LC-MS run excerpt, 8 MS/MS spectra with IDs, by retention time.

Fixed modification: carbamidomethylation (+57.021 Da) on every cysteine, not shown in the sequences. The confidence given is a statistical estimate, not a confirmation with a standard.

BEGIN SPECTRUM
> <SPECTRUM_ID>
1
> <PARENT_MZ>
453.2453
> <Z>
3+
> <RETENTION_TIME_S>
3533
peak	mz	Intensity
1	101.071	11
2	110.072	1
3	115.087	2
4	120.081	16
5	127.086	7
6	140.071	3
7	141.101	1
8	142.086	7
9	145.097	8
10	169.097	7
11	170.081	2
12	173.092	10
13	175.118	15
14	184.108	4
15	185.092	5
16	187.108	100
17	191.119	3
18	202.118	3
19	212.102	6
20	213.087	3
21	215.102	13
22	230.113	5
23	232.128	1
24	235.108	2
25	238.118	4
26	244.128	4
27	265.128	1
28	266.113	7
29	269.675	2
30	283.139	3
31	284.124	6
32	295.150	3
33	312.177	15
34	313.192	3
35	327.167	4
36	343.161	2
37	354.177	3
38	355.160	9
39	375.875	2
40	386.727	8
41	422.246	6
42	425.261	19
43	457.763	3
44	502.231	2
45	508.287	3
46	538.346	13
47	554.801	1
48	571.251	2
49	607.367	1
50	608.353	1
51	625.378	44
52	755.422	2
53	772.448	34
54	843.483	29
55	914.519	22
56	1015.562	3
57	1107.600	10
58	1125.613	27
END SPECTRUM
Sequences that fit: {"DVQTAAFSLLHR": "99%"}
Matched peaks: 101.071 (Imm-Q), 110.072 (Imm-H), 120.081 (Imm-F), 145.097 (internal TA-CO), 173.092 (internal TA), 175.118 (y1), 187.108 (a2), 202.118 (internal QT-CO), 212.102 (internal QT-H2O), 215.102 (b2), 230.113 (internal QT), 235.108 (internal FS), 244.128 (internal TAA), 269.675 (y4²⁺), 295.150 (y2-NH3), 312.177 (y2), 313.192 (y5²⁺), 343.161 (b3), 386.727 (y6²⁺), 422.246 (y7²⁺), 425.261 (y3), 457.763 (y8²⁺), 508.287 (y9²⁺), 538.346 (y4), 607.367 (y5-H2O), 608.353 (y5-NH3), 625.378 (y5), 755.422 (y6-NH3), 772.448 (y6), 843.483 (y7), 914.519 (y8), 1015.562 (y9), 1125.613 (y10-H2O)

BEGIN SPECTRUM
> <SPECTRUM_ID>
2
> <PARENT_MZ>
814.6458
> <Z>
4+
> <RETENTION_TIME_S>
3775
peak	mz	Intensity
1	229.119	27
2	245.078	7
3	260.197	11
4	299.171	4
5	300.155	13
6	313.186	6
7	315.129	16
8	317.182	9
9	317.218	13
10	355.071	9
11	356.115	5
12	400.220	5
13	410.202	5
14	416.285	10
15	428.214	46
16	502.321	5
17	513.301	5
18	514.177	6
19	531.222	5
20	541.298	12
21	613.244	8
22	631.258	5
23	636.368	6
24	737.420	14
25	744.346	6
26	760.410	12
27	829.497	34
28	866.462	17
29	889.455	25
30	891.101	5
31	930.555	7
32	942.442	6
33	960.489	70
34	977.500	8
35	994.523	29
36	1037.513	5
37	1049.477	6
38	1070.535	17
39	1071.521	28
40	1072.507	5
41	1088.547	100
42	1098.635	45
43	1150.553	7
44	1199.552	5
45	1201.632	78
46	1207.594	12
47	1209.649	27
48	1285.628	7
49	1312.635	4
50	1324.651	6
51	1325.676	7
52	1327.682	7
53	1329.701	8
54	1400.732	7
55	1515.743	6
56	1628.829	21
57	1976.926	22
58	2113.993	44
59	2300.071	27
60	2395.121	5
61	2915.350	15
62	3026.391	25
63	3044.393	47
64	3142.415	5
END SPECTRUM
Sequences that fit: {"IVEDETGVLWHNFNNYDSKQETGYVGLK": "99%"}
Matched peaks: 260.197 (y2), 317.218 (y3), 416.285 (y4), 636.368 (y6), 737.420 (y7), 744.346 (b7), 866.462 (y8), 977.500 (y9-NH3), 994.523 (y9), 1150.553 (y19²⁺), 1209.649 (y11), 1976.926 (y17), 2113.993 (y18), 2300.071 (y19), 2395.121 (y20-H2O), 3026.391 (y26-NH3)

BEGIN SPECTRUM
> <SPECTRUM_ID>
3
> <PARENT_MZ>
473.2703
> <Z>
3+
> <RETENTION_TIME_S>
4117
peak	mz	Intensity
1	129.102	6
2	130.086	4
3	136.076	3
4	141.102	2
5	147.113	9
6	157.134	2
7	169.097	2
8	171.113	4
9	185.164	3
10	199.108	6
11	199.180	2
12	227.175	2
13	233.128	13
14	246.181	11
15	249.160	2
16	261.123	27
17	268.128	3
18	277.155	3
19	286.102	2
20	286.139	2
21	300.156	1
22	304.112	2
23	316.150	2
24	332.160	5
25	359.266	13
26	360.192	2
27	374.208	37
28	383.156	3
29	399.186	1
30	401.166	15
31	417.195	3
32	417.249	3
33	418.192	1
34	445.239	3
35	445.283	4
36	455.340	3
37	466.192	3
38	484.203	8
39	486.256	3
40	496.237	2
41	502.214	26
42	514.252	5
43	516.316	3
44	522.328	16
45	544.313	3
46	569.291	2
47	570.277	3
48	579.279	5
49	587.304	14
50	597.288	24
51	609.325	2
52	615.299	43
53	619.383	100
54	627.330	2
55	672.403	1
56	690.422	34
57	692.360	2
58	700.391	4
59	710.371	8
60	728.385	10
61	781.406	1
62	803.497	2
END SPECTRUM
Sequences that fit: {"TPTSDLLAPYLVK": "99%"}
Matched peaks: 129.102 (y1-H2O), 130.086 (y1-NH3), 136.076 (Imm-Y), 141.102 (internal AP-CO), 147.113 (y1), 169.097 (internal AP), 171.113 (a2), 199.108 (b2), 199.180 (internal LL-CO), 227.175 (internal LL), 233.128 (internal PY-CO), 246.181 (y2), 249.160 (internal YL-CO), 261.123 (internal PY), 268.128 (internal PTS-H2O), 277.155 (internal YL), 286.102 (internal TSD-H2O), 286.139 (internal PTS), 300.156 (b3), 304.112 (internal TSD), 316.150 (internal SDL), 332.160 (internal APY), 359.266 (y3), 374.208 (internal PYL), 401.166 (internal PTSD), 417.195 (internal TSDL), 484.203 (b5-H2O), 502.214 (b5), 514.252 (internal PTSDL), 516.316 (y9²⁺), 522.328 (y4), 587.304 (a6), 597.288 (b6-H2O), 615.299 (b6), 619.383 (y5), 690.422 (y6), 700.391 (a7), 710.371 (b7-H2O), 728.385 (b7), 781.406 (b8-H2O), 803.497 (y7)

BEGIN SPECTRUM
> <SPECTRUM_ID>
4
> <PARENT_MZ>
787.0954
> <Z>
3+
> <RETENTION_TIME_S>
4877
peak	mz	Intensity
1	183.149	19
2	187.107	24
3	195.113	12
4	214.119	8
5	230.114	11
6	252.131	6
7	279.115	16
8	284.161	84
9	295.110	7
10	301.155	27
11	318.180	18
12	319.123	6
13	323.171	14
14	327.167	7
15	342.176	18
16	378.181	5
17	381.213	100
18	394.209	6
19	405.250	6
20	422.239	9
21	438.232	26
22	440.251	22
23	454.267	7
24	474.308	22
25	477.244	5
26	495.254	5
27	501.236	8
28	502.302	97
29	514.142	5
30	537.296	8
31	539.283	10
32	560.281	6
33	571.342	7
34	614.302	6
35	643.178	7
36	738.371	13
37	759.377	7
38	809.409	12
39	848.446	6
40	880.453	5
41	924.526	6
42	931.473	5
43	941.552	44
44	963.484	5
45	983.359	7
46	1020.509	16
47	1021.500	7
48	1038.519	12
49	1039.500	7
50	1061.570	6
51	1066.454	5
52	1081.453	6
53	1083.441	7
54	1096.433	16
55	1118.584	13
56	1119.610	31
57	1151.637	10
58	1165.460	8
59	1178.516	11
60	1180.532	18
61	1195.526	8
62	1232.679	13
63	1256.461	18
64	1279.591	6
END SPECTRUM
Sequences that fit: {"QTPIPPPPIPPQATTAAAATGPPPA": "90%"}
Matched peaks: 187.107 (y2), 214.119 (internal AAA), 230.114 (b2), 284.161 (y3), 323.171 (internal PPQ), 327.167 (b3), 381.213 (y4), 394.209 (internal PPQA), 405.250 (internal PIPP), 422.239 (b4-H2O), 438.232 (y5), 440.251 (b4), 495.254 (internal PPQAT), 502.302 (internal PIPPP), 539.283 (y6), 924.526 (b9-NH3), 941.552 (b9)

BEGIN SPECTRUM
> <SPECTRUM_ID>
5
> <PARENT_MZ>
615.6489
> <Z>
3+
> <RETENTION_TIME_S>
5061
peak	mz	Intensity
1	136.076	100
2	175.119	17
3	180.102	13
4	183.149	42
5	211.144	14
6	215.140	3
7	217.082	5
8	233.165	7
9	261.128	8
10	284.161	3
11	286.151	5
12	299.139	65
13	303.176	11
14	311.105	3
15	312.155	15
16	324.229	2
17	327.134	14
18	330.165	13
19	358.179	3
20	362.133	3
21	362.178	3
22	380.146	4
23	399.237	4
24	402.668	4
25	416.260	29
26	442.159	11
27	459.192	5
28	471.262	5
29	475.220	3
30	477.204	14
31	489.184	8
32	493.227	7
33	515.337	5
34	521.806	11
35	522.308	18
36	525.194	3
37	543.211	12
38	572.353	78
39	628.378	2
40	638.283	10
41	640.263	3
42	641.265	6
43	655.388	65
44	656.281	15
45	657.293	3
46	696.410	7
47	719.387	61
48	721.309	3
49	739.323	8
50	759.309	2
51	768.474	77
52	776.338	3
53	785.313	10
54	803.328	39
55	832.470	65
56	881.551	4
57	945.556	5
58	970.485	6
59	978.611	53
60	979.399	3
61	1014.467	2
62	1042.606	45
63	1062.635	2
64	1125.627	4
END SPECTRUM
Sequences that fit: {"YYDTLM[Oxidation]PLLM[Oxidation]GVLQR": "99%"}
Matched peaks: 136.076 (Imm-Y), 175.119 (y1), 183.149 (internal PL-CO), 211.144 (internal PL), 215.140 (internal TL), 217.082 (internal DT), 261.128 (internal LM[Oxidation]), 286.151 (y2-NH3), 299.139 (a2), 303.176 (y2), 312.155 (internal DTL-H2O), 324.229 (internal PLL), 327.134 (b2), 330.165 (internal DTL), 358.179 (internal LM[Oxidation]P), 362.133 (internal YDT-H2O), 380.146 (internal YDT), 399.237 (y3-NH3), 416.260 (y3), 442.159 (b3), 471.262 (internal LM[Oxidation]PL), 477.204 (internal DTLM[Oxidation]), 493.227 (internal YDTL), 515.337 (y4), 521.806 (y9²⁺), 525.194 (b4-H2O), 543.211 (b4), 572.353 (y5), 638.283 (b5-H2O), 655.388 (y6-CH4SO), 719.387 (y6), 768.474 (y7-CH4SO), 785.313 (b6-H2O), 803.328 (b6), 832.470 (y7), 881.551 (y8-CH4SO), 945.556 (y8), 978.611 (y9-CH4SO), 1042.606 (y9)

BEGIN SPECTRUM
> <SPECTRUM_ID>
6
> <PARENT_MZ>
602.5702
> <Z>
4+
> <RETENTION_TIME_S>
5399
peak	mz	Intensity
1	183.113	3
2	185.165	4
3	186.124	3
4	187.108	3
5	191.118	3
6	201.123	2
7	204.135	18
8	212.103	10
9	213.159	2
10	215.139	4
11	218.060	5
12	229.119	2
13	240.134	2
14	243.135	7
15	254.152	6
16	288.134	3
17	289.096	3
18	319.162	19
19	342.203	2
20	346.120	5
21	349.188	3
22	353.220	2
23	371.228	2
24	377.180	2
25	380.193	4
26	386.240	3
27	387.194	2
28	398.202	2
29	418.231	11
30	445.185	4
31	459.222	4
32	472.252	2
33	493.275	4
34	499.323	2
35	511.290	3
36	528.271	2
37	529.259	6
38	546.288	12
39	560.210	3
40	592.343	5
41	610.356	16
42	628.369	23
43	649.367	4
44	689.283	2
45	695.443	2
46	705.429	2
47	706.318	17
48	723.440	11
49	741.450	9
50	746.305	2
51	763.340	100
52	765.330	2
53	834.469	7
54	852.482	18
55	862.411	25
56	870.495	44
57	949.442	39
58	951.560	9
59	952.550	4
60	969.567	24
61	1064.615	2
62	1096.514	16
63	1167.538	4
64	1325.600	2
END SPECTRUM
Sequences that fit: {"ELKGTVLEVLGTAFSVGCQVDGK": "99%"}
Matched peaks: 183.113 (internal TV-H2O), 185.165 (internal VL-CO), 186.124 (y2-H2O), 187.108 (y2-NH3), 201.123 (internal TV), 204.135 (y2), 213.159 (internal VL), 215.139 (a2), 218.060 (internal GC), 229.119 (internal EV), 243.135 (b2), 289.096 (internal CQ), 319.162 (y3), 342.203 (internal VLE), 346.120 (internal GCQ), 353.220 (b3-H2O), 371.228 (b3), 377.180 (internal GTAF), 386.240 (internal KGTV), 418.231 (y4), 445.185 (internal VGCQ), 511.290 (b5-H2O), 528.271 (y5-H2O), 529.259 (y5-NH3), 546.288 (y5), 610.356 (b6-H2O), 628.369 (b6), 706.318 (y6), 723.440 (b7-H2O), 741.450 (b7), 746.305 (y7-NH3), 763.340 (y7), 852.482 (b8-H2O), 862.411 (y8), 870.495 (b8), 949.442 (y9), 951.560 (b9-H2O), 952.550 (b9-NH3), 969.567 (b9), 1096.514 (y10), 1167.538 (y11)

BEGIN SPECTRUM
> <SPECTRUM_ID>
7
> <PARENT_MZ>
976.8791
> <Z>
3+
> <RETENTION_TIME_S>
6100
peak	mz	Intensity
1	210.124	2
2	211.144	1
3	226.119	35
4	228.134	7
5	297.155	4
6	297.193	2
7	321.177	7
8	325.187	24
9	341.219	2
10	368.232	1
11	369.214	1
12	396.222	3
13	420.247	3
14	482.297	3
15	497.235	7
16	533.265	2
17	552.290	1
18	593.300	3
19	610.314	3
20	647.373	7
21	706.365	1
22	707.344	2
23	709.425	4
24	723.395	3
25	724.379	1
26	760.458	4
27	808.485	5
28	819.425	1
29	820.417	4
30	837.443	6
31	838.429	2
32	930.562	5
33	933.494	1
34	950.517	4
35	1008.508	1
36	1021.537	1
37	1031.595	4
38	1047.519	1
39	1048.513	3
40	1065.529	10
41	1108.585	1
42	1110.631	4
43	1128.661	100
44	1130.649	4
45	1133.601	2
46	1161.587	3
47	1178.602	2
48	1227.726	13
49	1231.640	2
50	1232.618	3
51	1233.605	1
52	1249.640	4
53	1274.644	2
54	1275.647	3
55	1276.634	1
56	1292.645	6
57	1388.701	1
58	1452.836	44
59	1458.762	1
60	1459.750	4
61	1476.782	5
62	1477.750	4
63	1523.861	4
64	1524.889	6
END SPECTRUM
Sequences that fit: {"QVPINGDILNGNGIAPQVPTGLINLVSSK": "98%"}
Matched peaks: 210.124 (b2-H2O), 211.144 (internal PI), 226.119 (internal PQ), 228.134 (b2), 297.155 (internal APQ), 297.193 (a3), 321.177 (y3), 325.187 (b3), 341.219 (internal ILN), 369.214 (internal PTGL), 396.222 (internal APQV), 420.247 (y4), 482.297 (internal PTGLI), 497.235 (internal PINGD), 647.373 (y6), 707.344 (b7-NH3), 760.458 (y7), 819.425 (b8-H2O), 820.417 (b8-NH3), 837.443 (b8), 930.562 (y9), 933.494 (b9-NH3), 950.517 (b9), 1031.595 (y10), 1110.631 (y11-H2O), 1128.661 (y11), 1227.726 (y12), 1274.644 (b13-H2O), 1275.647 (b13-NH3), 1292.645 (b13), 1388.701 (b14-NH3), 1452.836 (y14), 1458.762 (b15-H2O), 1459.750 (b15-NH3), 1476.782 (b15), 1523.861 (y15)

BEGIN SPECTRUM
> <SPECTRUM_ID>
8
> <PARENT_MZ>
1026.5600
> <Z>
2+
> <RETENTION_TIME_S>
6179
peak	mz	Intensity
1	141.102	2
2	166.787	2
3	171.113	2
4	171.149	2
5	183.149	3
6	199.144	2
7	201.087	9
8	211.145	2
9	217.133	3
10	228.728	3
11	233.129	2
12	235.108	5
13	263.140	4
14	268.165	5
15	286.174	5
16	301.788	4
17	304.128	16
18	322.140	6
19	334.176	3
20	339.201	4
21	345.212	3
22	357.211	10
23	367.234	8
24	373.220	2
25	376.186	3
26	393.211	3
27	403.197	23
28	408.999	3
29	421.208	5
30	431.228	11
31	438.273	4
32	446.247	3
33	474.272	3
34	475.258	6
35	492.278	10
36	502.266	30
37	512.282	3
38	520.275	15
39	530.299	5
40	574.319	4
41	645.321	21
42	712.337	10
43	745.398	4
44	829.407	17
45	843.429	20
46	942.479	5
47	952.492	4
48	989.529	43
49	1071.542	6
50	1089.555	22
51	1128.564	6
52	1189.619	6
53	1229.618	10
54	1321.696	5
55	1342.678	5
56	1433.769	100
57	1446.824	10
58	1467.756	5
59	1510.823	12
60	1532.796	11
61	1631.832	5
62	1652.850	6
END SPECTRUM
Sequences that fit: {"YASVVVPFTVPFATLDPTK": "90%"}
Matched peaks: 171.149 (internal VV-CO), 199.144 (internal VV), 235.108 (b2), 268.165 (internal SVV-H2O), 286.174 (internal SVV), 304.128 (b3-H2O), 322.140 (b3), 345.212 (y3), 357.211 (internal ASVV), 393.211 (a4), 403.197 (b4-H2O), 421.208 (b4), 492.278 (a5), 502.266 (b5-H2O), 520.275 (b5), 530.299 (internal PFATL), 645.321 (internal PFATLD), 745.398 (y7), 989.529 (y9), 1433.769 (y13)

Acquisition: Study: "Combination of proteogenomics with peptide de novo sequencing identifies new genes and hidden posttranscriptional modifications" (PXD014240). The biological source of the sample is Sordaria macrospora. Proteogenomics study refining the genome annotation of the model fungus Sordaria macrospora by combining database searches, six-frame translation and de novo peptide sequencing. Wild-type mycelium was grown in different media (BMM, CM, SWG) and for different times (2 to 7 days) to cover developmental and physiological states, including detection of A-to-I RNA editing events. Protein cleavage by trypsin.